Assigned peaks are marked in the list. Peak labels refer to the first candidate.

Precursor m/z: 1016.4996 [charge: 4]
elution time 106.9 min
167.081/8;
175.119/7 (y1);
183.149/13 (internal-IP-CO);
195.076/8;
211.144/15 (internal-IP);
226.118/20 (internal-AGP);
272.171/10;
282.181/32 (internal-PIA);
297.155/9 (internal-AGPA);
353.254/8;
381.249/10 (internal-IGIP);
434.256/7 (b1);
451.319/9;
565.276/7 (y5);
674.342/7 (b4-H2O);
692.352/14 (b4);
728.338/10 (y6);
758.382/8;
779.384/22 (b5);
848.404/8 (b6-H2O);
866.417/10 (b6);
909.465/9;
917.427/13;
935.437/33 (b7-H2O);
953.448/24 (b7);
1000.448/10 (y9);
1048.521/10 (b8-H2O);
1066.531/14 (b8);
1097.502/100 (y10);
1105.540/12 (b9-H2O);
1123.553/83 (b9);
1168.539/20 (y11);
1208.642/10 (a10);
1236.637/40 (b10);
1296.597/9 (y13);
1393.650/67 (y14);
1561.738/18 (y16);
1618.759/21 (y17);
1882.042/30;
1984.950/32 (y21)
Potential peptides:
1) [TMTpro]-ENSGSSSIGIPIAVPTPS[Phospho]PPTAGPAPGAAPGSQYGTMTR: 0.60
2) [TMTpro]-ENSGSSSIGIPIAVPT[Phospho]PSPPTAGPAPGAAPGSQYGTMTR: 0.35
Observed mass: 4061.969 Da

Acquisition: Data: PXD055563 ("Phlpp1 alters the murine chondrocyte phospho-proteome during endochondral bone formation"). The sample originates from Mus musculus. Sample details: material: chondrocytes; extract: phosphopeptide enriched (Fe-NTA); fraction: 11. Protease used: trypsin. Acquired on Orbitrap Fusion Lumos.